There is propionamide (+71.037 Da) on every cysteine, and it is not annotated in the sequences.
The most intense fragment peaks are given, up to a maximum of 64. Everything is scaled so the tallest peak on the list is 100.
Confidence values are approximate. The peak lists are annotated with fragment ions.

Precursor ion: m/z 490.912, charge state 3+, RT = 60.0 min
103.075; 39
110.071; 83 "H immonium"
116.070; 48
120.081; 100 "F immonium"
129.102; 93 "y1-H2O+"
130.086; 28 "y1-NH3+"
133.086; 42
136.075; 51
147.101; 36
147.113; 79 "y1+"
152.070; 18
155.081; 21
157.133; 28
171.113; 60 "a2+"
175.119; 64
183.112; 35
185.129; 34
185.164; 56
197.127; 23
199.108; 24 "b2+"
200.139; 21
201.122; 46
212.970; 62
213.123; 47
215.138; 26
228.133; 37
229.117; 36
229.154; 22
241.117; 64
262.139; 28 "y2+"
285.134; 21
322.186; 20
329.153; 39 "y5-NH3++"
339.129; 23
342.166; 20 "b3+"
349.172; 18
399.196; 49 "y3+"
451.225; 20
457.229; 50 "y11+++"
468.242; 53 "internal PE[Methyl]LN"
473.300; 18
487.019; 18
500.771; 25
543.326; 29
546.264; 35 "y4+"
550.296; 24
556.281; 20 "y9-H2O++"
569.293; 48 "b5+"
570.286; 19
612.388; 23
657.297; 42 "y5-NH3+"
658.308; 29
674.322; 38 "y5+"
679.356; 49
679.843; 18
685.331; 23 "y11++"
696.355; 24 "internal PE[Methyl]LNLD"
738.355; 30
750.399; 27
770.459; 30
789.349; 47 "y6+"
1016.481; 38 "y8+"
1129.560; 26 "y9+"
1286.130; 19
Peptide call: TPE[Methyl]LNLDQFHDK
Match confidence: fairly high, 85%
Other possibilities: another sequence or form (very low, 15%)
Chemical formula: C65H99N17O22
Calculated monoisotopic mass: 1469.7151 Da
Explained intensity: 44%
Source protein: Calnexin (CANX, A7Z066)
Observed mass: 1469.714 Da
Residues whose order the peaks leave open: none

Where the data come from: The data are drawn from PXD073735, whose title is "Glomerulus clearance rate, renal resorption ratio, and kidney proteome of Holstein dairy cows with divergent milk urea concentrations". Derived from Bos taurus. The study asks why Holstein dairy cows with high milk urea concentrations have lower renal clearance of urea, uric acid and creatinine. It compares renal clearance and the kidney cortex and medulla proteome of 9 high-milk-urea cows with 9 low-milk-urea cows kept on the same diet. Cleaved with trypsin. Mass spectrometer used: Q Exactive HF.